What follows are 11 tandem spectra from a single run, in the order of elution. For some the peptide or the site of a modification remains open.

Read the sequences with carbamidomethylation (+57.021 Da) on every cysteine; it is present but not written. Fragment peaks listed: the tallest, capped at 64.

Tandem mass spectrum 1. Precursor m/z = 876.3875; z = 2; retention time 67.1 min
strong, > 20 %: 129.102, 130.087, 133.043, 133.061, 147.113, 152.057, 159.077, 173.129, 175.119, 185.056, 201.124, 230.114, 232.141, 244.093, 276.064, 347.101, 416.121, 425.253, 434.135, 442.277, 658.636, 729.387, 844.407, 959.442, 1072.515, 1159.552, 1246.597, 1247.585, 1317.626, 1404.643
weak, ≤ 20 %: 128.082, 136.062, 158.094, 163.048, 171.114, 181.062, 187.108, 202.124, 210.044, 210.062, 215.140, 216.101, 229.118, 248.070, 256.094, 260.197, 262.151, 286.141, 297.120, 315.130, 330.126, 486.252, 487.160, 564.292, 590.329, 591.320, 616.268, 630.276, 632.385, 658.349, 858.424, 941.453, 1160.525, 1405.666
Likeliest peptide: CDASASSIDDASEPIGR at M+1
Estimated probability: 0.99
Not ruled out: -
Matched intensity: 60%
Protein match: ZP domain-containing protein (cutl-16, Q09586)
Measured neutral mass: 1750.760 Da (M+1 peak)
Order not fixed by the main ion series: C1-D2, S12-E13, P14-I15
Fragment annotation: y1 at 175.12, y2 at 232.14, y4 at 442.28, y6 at 658.35, y7 at 729.39, y8 at 844.41, y9 at 959.44, y10 at 1072.52, y11 at 1159.55, y12 at 1246.60, y13 at 1317.63, y14 at 1404.64, b2 at 276.06, b3 at 347.10, b4 at 434.14, y1-NH3 at 158.09, y4-NH3 at 425.25, b4-H2O at 416.12, b5-H2O at 487.16, a1 at 133.04, a2 at 248.07, internal-AS at 159.08, internal-IG at 171.11, internal-SI-CO at 173.13, internal-SI at 201.12, internal-ID at 229.12, internal-ASA at 230.11

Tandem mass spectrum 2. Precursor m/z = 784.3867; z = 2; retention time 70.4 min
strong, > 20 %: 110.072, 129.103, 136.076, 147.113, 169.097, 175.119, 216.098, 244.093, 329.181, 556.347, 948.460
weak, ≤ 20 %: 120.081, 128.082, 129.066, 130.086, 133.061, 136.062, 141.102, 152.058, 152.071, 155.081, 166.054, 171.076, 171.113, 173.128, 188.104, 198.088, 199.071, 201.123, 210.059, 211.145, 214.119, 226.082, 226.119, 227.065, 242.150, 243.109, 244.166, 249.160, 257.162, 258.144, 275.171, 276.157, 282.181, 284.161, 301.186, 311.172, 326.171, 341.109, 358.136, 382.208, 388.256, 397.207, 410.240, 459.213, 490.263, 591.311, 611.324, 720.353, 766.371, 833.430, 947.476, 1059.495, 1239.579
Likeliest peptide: TNLYQN(deam)LETNTQK
Estimated probability: 0.95
Not ruled out: -
Matched intensity: 49%
Protein match: Cytochrome b-c1 complex subunit 1, mitochondrial (ucr-1, P98080)
Measured neutral mass: 1566.759 Da
Order not fixed by the main ion series: T1-N2, Y4-Q5, N10-T11
Fragment annotation: y1 at 147.11, y2 at 275.17, y4 at 490.26, y5 at 591.31, y6 at 720.35, y7 at 833.43, y8 at 948.46, y10 at 1239.58, b2 at 216.10, b3 at 329.18, y1-H2O at 129.10, y1-NH3 at 130.09, y2-H2O at 257.16, y2-NH3 at 258.14, y9-NH3 at 1059.50, b2-H2O at 198.09, b2-NH3 at 199.07, b3-H2O at 311.17, a2 at 188.10, a3 at 301.19, internal-QN(deam) at 244.09, immonium Y at 136.08

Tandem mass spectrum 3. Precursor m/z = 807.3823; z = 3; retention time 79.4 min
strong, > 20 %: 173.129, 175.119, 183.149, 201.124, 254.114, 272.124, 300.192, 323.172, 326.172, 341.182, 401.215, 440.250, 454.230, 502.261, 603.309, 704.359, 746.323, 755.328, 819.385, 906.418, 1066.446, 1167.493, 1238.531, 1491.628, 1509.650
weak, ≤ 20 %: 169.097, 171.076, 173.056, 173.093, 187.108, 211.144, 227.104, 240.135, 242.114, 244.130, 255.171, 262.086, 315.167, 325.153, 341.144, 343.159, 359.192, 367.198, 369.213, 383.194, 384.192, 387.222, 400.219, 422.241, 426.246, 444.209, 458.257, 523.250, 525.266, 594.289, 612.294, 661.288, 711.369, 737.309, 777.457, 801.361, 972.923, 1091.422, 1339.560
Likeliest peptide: TVVSAPIDGAP(ox)GTATCSDTTTPER
Estimated probability: 0.70
Not ruled out: -
Measured neutral mass: 2419.125 Da
Fragment annotation: y1 at 175.12, y3 at 401.22, y4 at 502.26, y5 at 603.31, y6 at 704.36, y7 at 819.39, y8 at 906.42, y9 at 1066.45, y10 at 1167.49, y11 at 1238.53, y14 at 1509.65, y14^2 at 755.33, b2 at 201.12, b3 at 300.19, b4 at 387.22, b5 at 458.26, y3-NH3 at 384.19, y12-H2O^2 at 661.29, y14-H2O at 1491.63, y14-H2O^2 at 746.32, b4-H2O at 369.21, b5-H2O at 440.25, a2 at 173.13, internal-AP at 169.10, internal-P(ox)G at 171.08, internal-DG at 173.06, internal-TA at 173.09, internal-PI-CO at 183.15, internal-VS at 187.11, internal-PI at 211.14, internal-PE at 227.10, internal-GAP(ox) at 242.11, internal-P(ox)GT-H2O at 254.11, internal-TC at 262.09, internal-P(ox)GT at 272.12, internal-PID at 326.17, internal-AP(ox)GT at 343.16, internal-PIDG at 383.19, internal-P(ox)GTAT at 444.21, internal-PIDGA at 454.23

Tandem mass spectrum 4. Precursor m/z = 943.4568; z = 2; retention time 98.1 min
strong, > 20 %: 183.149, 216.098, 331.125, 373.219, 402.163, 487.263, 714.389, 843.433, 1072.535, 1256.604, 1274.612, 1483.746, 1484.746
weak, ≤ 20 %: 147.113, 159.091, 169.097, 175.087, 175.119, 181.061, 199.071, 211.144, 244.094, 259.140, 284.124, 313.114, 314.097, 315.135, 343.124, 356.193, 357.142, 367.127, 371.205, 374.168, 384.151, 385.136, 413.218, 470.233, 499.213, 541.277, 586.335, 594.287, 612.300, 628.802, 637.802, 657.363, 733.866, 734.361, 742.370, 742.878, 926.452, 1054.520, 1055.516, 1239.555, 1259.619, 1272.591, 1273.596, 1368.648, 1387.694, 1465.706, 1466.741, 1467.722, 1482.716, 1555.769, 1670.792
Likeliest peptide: SQDAPIW(ox)QTEGAVNPTR
Estimated probability: 0.75
Not ruled out: -
Measured neutral mass: 1884.899 Da
Fragment annotation: y1 at 175.12, y3 at 373.22, y4 at 487.26, y5 at 586.34, y6 at 657.36, y7 at 714.39, y8 at 843.43, y10 at 1072.54, y11 at 1274.61, y11^2 at 637.80, y12 at 1387.69, y13 at 1484.75, y13^2 at 742.88, y14 at 1555.77, b2 at 216.10, b3 at 331.13, b4 at 402.16, b5 at 499.21, b6 at 612.30, y2-NH3 at 259.14, y3-NH3 at 356.19, y4-NH3 at 470.23, y8-H2O^2 at 413.22, y10-H2O at 1054.52, y10-NH3 at 1055.52, y11-H2O at 1256.60, y11-H2O^2 at 628.80, y13-H2O at 1466.74, y13-NH3 at 1467.72, y13-H2O^2 at 733.87, y13-NH3^2 at 734.36, b2-NH3 at 199.07, b3-H2O at 313.11, b3-NH3 at 314.10, b4-H2O at 384.15, b4-NH3 at 385.14, b6-H2O at 594.29, a4 at 374.17, internal-AP at 169.10, internal-PI-CO at 183.15, internal-PI at 211.14, internal-QD at 244.09, internal-DAP at 284.12, internal-PIW(ox)Q at 541.28, immonium W at 159.09

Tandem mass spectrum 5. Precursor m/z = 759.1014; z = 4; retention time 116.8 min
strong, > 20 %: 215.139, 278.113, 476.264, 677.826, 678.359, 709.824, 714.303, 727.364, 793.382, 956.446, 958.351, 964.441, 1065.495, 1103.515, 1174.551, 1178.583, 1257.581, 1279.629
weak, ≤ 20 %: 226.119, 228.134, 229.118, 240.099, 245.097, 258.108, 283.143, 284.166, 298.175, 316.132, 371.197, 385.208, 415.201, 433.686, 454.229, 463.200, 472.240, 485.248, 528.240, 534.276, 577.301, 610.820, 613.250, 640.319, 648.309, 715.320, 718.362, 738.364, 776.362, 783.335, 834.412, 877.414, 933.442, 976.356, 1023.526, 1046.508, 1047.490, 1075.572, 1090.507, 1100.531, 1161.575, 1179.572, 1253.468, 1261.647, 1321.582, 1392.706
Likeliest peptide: TPQNSADCTYN(deam)LSSTLTLTSTQYNSHK
Estimated probability: 0.85
Not ruled out: TPQN(deam)SADCTYNLSSTLTLTSTQYNSHK (0.05)
The doubt is over which residue is modified.
Matched intensity: 33%
Measured neutral mass: 3032.376 Da
Order not fixed by the main ion series: T1-S5, A6-D7, C8-N11, S13-T15, H26-K27
Fragment annotation, taking the likeliest candidate: y2 at 284.17, y3 at 371.20, y4 at 485.25, y5 at 648.31, y6 at 776.36, y7 at 877.41, y8 at 964.44, y9 at 1065.50, y10 at 1178.58, y11 at 1279.63, y11^2 at 640.32, y12 at 1392.71, y15^2 at 834.41, b5 at 528.24, b7 at 714.30, b11 at 1253.47, y9-H2O at 1047.49, y13-H2O^2 at 738.36, b9-NH3 at 958.35

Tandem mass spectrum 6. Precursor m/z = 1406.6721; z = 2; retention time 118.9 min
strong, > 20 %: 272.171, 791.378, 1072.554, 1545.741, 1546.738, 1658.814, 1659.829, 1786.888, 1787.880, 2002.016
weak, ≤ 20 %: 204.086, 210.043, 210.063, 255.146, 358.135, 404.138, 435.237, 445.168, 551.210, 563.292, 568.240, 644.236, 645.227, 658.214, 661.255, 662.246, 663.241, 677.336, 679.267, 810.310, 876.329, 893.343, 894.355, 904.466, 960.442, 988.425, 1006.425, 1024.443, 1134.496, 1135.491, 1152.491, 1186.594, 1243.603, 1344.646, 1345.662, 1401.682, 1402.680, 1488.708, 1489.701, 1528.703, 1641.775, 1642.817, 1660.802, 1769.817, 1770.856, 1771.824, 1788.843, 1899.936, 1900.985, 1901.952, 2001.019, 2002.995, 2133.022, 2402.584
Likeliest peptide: FSSNDQMTLQIGSGTGNPAINNQYPR at M+2
Estimated probability: 0.99
Not ruled out: -
Matched intensity: 81%
Protein match: CUB-like domain-containing protein (CELE_F35E12.10, O02362)
Measured neutral mass: 2811.330 Da (M+2 peak)
Order not fixed by the main ion series: F1-D5, P18-A19, P25-R26
Fragment annotation: y2 at 272.17, y3 at 435.24, y4 at 563.29, y5 at 677.34, y6 at 791.38, y7 at 904.47, y9 at 1072.55, y10 at 1186.59, y11 at 1243.60, y12 at 1344.65, y13 at 1401.68, y14 at 1488.71, y15 at 1545.74, y16 at 1658.81, y17 at 1786.89, y18 at 1899.94, y19 at 2001.02, b5 at 551.21, b6 at 679.27, b7 at 810.31, b9 at 1024.44, b10 at 1152.49, y2-NH3 at 255.15, y15-NH3 at 1528.70, y16-NH3 at 1641.78, b6-H2O at 661.26, b6-NH3 at 662.25, b8-H2O at 893.34, b9-H2O at 1006.43, b10-H2O at 1134.50, b10-NH3 at 1135.49, internal-NDQ at 358.14, internal-SSND at 404.14, internal-SNDQ at 445.17, y13 M+1 at 1402.68, y14 M+1 at 1489.70, y15 M+1 at 1546.74, y16 M+1 at 1659.83, y17 M+1 at 1787.88, y19 M+1 at 2002.02

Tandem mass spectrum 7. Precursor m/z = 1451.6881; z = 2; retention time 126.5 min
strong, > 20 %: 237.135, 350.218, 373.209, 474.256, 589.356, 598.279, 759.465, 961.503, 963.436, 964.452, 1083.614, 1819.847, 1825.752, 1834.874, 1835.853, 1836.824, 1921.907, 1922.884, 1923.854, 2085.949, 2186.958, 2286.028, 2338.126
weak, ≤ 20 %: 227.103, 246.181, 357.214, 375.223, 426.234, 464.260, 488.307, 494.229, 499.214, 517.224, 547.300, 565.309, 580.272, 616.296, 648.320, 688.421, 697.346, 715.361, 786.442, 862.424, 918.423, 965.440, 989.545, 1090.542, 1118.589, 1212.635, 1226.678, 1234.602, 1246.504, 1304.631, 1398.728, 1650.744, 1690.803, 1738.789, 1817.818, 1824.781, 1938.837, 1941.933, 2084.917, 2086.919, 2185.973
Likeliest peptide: GDIGSSVVTYSPSSN(deam)TDDETEAVTLEVK at M+1
Estimated probability: 0.75
Not ruled out: GDIGSSVVTYSPSSNTDDETEAVTLEVK at M+2 (0.15)
The extra dalton could be deamidation or an isotope peak.
Protein match: Proliferating cell nuclear antigen (pcn-1, O02115)
Measured neutral mass: 2901.362 Da (M+1 peak)
Fragment annotation, taking the likeliest candidate: y2 at 246.18, y3 at 375.22, y4 at 488.31, y5 at 589.36, y6 at 688.42, y7 at 759.47, y9 at 989.55, y10 at 1118.59, y16 at 1738.79, y17 at 1835.85, y17^2 at 918.42, y18 at 1922.88, y19 at 2085.95, y20 at 2186.96, y21 at 2286.03, b6 at 517.22, b7 at 616.30, b8 at 715.36, y3-H2O at 357.21, y17-H2O at 1817.82, b6-H2O at 499.21, b7-H2O at 598.28, b8-H2O at 697.35, b17-H2O at 1650.74, internal-SSVV at 373.21

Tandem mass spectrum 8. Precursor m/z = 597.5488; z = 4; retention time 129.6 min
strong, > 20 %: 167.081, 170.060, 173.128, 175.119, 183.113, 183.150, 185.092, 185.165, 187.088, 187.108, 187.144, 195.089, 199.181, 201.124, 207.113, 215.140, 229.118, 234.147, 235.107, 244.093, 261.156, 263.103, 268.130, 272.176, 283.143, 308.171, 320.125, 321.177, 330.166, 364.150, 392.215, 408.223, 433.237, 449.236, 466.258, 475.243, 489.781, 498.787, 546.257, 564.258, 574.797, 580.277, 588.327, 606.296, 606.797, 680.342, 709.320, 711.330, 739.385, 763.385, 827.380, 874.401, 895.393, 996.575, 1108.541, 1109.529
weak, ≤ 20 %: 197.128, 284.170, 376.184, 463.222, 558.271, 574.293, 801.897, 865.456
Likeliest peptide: ITDFVSFYSLPSTVM(ox)GHTTHK at M+3
Estimated probability: 0.80
Not ruled out: -
Measured neutral mass: 2386.166 Da (M+3 peak)
Fragment annotation: y2 at 284.17, y6 at 680.34, y7 at 827.38, y11^2 at 606.30, b2 at 215.14, b3 at 330.17, y7-CH4SO at 763.39, y11-CH4SO^2 at 574.29, b2-H2O at 197.13, a2 at 187.14, y11-CH4SO^2 M+1 at 574.80, y11^2 M+1 at 606.80

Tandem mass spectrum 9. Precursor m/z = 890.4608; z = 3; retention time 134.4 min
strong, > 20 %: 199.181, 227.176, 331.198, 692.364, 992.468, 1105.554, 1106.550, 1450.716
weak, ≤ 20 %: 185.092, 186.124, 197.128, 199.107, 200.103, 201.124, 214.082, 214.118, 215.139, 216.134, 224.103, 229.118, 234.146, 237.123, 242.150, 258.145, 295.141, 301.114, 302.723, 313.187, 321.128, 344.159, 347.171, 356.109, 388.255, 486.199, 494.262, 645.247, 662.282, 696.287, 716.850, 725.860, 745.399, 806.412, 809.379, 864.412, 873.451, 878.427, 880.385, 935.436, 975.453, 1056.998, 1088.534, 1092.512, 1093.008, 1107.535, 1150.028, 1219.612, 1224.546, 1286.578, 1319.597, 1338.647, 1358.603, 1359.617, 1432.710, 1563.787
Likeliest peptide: LLENDSHPSLLSSGLLGENPTYPSK at M+1
Estimated probability: 0.99
Not ruled out: -
Matched intensity: 62%
Measured neutral mass: 2668.361 Da (M+1 peak)
Order not fixed by the main ion series: E3-H7, P8-L10, L11-G14, P20-T21, S24-K25
Fragment annotation: y2 at 234.15, y3 at 331.20, y4 at 494.26, y6 at 692.36, y7 at 806.41, y8 at 935.44, y9 at 992.47, y10 at 1105.55, b2 at 227.18, b7 at 809.38, b10 at 1106.55, b14 at 1450.72, b14^2 at 725.86, b15 at 1563.79, y2-H2O at 216.13, y3-H2O at 313.19, y17-NH3^2 at 873.45, b9-H2O at 975.45, b10-H2O at 1088.53, b14-H2O at 1432.71, b14-H2O^2 at 716.85, a2 at 199.18, internal-PS at 185.09, internal-PT at 199.11, internal-SL at 201.12, internal-SGL at 258.15, internal-GEN at 301.11

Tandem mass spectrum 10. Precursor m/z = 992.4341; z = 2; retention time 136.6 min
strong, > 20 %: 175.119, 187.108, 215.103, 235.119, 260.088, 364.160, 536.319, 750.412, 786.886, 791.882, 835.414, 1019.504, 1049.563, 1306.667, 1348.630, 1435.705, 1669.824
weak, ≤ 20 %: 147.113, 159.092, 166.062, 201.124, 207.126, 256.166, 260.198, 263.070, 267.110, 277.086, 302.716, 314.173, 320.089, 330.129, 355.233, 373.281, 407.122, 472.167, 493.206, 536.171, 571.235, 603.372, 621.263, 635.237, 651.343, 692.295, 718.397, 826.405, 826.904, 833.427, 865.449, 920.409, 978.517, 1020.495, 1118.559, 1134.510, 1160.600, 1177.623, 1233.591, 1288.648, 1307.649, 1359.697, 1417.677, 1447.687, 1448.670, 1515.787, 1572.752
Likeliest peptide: SGDM(ox)EVDDVWDDTELIK at M+1
Estimated probability: 0.99
Not ruled out: -
Matched intensity: 21%
Protein match: Survival motor neuron protein (smn-1, G5EC16)
Measured neutral mass: 1982.854 Da (M+1 peak)
Order not fixed by the main ion series: S1-D3, T13-E14
Fragment annotation: y1 at 147.11, y2 at 260.20, y3 at 373.28, y5 at 603.37, y6 at 718.40, y7 at 833.43, y8 at 1019.50, y9 at 1118.56, y10 at 1233.59, y11 at 1348.63, y12 at 1447.69, b3 at 260.09, b4 at 407.12, b5 at 536.17, b6 at 635.24, b5-CH4SO at 472.17, b6-CH4SO at 571.24, immonium W at 159.09

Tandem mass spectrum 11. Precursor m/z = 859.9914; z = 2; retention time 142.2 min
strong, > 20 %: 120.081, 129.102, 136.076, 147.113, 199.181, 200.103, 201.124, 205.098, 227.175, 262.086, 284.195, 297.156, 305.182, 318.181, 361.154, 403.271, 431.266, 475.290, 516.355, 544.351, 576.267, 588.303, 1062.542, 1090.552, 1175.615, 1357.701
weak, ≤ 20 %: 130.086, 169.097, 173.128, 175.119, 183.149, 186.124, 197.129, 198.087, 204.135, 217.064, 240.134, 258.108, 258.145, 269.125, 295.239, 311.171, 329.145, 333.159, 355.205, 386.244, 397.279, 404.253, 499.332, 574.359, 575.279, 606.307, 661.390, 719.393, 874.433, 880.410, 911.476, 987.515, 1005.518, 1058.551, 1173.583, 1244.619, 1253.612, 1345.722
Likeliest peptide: LLFGLIGSEQSVAVTGK
Estimated probability: 0.99
Not ruled out: -
Matched intensity: 50%
Protein match: Transthyretin-like family protein (ttr-59, H2KYJ2)
Measured neutral mass: 1717.968 Da
Peptide ends: one end was not made by the enzyme
Order not fixed by the main ion series: S8-Q10
Fragment annotation: y1 at 147.11, y2 at 204.14, y3 at 305.18, y4 at 404.25, y5 at 475.29, y6 at 574.36, y7 at 661.39, y10 at 1005.52, y11 at 1062.54, y12 at 1175.62, y14 at 1345.72, b2 at 227.18, b4 at 431.27, b5 at 544.35, y1-H2O at 129.10, y1-NH3 at 130.09, y2-H2O at 186.12, y4-H2O at 386.24, y10-H2O at 987.52, a2 at 199.18, a4 at 403.27, a5 at 516.36, internal-IGS-H2O at 240.13, internal-IGS at 258.15, internal-GLI at 284.20, internal-LFG at 318.18, immonium F at 120.08

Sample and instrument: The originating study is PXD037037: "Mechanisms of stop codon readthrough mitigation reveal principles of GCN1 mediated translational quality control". Species listed for the study: Caenorhabditis elegans and Homo sapiens. The peptides come from proteins digested with trypsin. MS2 spectra: HCD, acquired on Q Exactive HF.